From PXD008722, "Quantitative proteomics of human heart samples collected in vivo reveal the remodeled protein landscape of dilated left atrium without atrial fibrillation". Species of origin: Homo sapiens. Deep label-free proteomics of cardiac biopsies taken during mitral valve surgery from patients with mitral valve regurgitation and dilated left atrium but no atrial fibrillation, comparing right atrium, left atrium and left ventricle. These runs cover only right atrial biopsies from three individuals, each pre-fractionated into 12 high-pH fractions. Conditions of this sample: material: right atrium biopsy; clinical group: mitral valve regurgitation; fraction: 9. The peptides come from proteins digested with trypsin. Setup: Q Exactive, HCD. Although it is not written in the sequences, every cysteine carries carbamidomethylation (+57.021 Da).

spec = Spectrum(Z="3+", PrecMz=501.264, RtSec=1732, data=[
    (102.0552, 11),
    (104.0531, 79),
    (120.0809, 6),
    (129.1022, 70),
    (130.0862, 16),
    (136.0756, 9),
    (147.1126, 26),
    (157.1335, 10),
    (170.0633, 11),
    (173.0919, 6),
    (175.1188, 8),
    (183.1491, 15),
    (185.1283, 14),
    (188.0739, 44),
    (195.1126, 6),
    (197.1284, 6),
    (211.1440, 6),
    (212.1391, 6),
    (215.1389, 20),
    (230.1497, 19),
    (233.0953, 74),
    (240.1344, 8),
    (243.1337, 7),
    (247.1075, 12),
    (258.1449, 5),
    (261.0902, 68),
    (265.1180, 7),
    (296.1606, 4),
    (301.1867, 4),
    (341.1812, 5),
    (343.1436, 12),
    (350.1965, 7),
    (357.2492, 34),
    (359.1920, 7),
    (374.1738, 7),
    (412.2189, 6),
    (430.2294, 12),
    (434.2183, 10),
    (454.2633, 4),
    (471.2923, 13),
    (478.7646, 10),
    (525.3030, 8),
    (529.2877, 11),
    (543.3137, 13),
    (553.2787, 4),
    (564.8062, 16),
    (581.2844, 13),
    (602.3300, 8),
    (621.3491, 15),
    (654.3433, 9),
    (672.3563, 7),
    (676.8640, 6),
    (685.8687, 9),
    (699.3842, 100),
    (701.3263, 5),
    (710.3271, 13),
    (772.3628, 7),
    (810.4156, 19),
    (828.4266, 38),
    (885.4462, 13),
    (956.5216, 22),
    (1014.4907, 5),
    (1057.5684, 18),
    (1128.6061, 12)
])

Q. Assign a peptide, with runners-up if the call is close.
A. MEIATKEPMNPIK
Conf.: 99%

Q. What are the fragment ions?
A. imm E at 102.0552; imm M at 104.0531; y1-18 at 129.1022; y1-17 at 130.0862; y1 at 147.1126; internal IA-28 at 157.1335; internal AT at 173.0919; internal PI-28 at 183.1491; internal IA at 185.1283; internal PI at 211.1440; internal TK-18 at 212.1391; internal EI-28 at 215.1389; internal TK at 230.1497; a2 at 233.0953; internal KE-18 at 240.1344; internal EI at 243.1337; internal KE at 258.1449; b2 at 261.0902; internal ATK at 301.1867; internal TKE-18 at 341.1812; internal PMN at 343.1436; y6^2 at 350.1965; y3 at 357.2492; internal TKE at 359.1920; b3 at 374.1738; internal ATKE at 430.2294; y4-17 at 454.2633; y4 at 471.2923; y8^2 at 478.7646; y9^2 at 529.2877; internal PMNPI at 553.2787; y10^2 at 564.8062; y5 at 602.3300; y11^2 at 621.3491; y12-18^2 at 676.8640; y12^2 at 685.8687; y6 at 699.3842; y7-18 at 810.4156; y7 at 828.4266; y8 at 956.5216; y9 at 1057.5684; y10 at 1128.6061

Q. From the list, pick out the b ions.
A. b2 and b3.